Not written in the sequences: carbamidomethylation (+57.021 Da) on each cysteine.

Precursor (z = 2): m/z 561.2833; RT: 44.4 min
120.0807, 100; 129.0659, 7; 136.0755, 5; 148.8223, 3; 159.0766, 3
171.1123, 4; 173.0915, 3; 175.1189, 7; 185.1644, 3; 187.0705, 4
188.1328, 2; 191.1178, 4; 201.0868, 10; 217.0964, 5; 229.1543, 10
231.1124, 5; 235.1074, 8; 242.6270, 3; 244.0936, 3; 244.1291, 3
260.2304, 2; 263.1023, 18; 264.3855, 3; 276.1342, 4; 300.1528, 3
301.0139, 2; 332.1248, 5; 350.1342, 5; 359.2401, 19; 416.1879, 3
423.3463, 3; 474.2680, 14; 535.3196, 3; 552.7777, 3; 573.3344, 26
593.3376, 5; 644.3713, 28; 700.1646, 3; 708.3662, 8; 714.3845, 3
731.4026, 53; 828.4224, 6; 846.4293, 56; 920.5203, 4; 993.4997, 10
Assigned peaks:
m/z 175.1189: y1
m/z 731.4026: y7
m/z 846.4293: y8
m/z 993.4997: y9
m/z 276.1342: b2
m/z 714.3845: y7-NH3
m/z 828.4224: y8-H2O
m/z 129.0659: AG internal
m/z 159.0766: DA-CO internal
m/z 171.1123: GI internal
m/z 187.0705: DA internal
m/z 235.1074: FD-CO internal
m/z 244.0936: DAG internal
m/z 263.1023: FD internal
m/z 120.0807: imm. F
ID: QFDDAGIVTR (low, 60%)
Measured neutral mass: 1120.552 Da

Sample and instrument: Sample details: organism: Escherichia phage; strain: phi345; material: CsCl-purified phage particles; shiga toxin gene: stx2a present. Proteolytic enzyme: trypsin. The instrument was Orbitrap Fusion Lumos, and the fragmentation method was HCD.